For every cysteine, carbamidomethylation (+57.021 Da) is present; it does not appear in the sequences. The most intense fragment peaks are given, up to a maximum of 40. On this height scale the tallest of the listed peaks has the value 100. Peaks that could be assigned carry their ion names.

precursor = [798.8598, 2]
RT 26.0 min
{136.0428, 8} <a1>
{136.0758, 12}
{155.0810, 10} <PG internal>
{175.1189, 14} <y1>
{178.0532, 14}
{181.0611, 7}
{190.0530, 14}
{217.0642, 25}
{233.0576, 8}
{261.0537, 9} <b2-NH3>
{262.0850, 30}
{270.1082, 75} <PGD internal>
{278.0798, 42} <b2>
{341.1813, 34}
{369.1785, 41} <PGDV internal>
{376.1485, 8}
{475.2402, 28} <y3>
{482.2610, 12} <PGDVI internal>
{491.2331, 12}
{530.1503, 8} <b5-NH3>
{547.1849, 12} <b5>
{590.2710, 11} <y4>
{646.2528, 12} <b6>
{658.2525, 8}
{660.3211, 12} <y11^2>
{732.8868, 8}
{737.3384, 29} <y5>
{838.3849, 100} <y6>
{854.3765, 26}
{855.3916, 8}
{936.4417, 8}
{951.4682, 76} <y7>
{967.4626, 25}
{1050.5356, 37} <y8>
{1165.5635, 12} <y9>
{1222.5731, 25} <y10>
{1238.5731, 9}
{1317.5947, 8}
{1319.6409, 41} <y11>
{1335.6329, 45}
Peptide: M(diox)NPGDVITFDNWR (confidence 85%)
Modified residues: dioxidation on M1 | Chemical formula: C69H101N19O23S | Theoretical neutral mass: 1595.7038 Da | Mass error: +0.8 ppm | Bond coverage: 10 of 12 | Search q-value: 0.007 | From protein: Gamma-butyrobetaine dioxygenase (BBOX1, O75936) | Neutral mass: 1595.705 Da | Residues whose order the peaks leave open: M1-N2, N11-W12

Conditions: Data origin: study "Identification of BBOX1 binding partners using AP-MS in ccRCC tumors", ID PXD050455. The sample was taken from Homo sapiens. The sample: material: cell-derived xenograft tumor; extract: HA-agarose immunoprecipitate, tryptic digest. Proteins were cut into peptides with trypsin. Instrument = Q Exactive HF; fragmentation = HCD.